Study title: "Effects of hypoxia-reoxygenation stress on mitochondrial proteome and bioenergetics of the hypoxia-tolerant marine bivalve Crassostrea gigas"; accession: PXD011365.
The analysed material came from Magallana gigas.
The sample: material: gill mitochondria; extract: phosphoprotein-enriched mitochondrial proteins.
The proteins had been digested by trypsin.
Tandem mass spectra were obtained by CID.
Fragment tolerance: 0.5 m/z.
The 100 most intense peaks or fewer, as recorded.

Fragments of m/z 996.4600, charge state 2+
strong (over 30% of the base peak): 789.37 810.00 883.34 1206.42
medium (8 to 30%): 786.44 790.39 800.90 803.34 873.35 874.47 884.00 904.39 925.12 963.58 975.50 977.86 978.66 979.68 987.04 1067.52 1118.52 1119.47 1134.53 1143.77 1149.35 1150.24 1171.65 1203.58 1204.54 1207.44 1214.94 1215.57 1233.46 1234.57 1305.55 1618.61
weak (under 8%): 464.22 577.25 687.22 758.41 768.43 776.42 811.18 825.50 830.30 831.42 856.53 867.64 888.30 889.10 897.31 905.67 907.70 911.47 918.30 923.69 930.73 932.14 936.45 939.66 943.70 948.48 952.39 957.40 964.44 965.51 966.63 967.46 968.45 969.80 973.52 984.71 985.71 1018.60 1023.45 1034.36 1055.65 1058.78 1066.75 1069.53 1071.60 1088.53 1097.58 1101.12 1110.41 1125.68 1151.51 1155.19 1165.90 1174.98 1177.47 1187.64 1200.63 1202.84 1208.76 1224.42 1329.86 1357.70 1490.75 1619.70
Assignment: ILFPDTVGC[Propionamide]ADPDIC[Carbamidomethyl]ER
Match confidence: high
Modified residues: propionamide on C9 and carbamidomethylation on C15 | Formula: C85H134N22O29S2 | Theoretical neutral mass: 1990.9128 Da | Matched intensity: 41% | Backbone bonds with an ion: 10 of 16 | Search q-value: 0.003
Matched peaks:
464.22	y3
577.25	y4
789.37	y6
904.39	y7
975.50	y8
1149.35	y9
1206.42	y10
1305.55	y11
1618.61	y14
810.00	y14++
883.34	y15++
786.44	b7
1088.53	b10
1203.58	b11
957.40	y8-H2O
800.90	y14-H2O++
768.43	b7-H2O
825.50	b8-H2O
758.41	a7
790.39	y6 isotope
1150.24	y9 isotope
1204.54	b11 isotope
1207.44	y10 isotope
1619.70	y14 isotope